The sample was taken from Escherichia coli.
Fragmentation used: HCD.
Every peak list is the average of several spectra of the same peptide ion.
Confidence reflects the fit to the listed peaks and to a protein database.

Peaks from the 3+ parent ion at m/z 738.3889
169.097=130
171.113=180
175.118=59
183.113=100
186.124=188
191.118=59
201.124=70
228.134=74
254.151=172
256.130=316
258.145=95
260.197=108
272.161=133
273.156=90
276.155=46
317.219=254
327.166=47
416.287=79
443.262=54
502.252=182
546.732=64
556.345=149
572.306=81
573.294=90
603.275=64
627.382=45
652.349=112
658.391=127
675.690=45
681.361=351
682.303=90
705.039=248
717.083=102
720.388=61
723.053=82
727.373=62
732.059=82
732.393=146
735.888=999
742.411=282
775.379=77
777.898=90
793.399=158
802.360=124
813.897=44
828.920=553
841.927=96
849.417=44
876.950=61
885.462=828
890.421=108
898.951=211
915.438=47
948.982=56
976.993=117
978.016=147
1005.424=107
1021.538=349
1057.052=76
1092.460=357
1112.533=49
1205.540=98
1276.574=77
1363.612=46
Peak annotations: 260.197 is y2 +IK, 317.219 is y3 +G, 416.287 is y4 +V, 658.391 is y6 +QN, 735.888 is y13++, 793.399 is y14++ +D, 828.920 is y15++ +A, 885.462 is y16++ +L, 171.113 is b2 +VA, 258.145 is b3 +S, 948.982 is b17++, 727.373 is y13-NH3++, 876.950 is y16-NH3++, 732.393 is precursor-H2O+++
Peptide: VASK[Carboxymethyl]LADLRGQNEDQNVGIK [near certain, 99%]
PTMs: carboxymethylation on K4
Chemical formula: C92H157N29O34
Theoretical neutral mass: 2212.1448 Da
Intensity explained: 38%
Cleavages seen: 10 of 19
Taxon: Escherichia coli
Stretches of unproven order: V1-A2, L8-D14, Q15-N16, I19-K20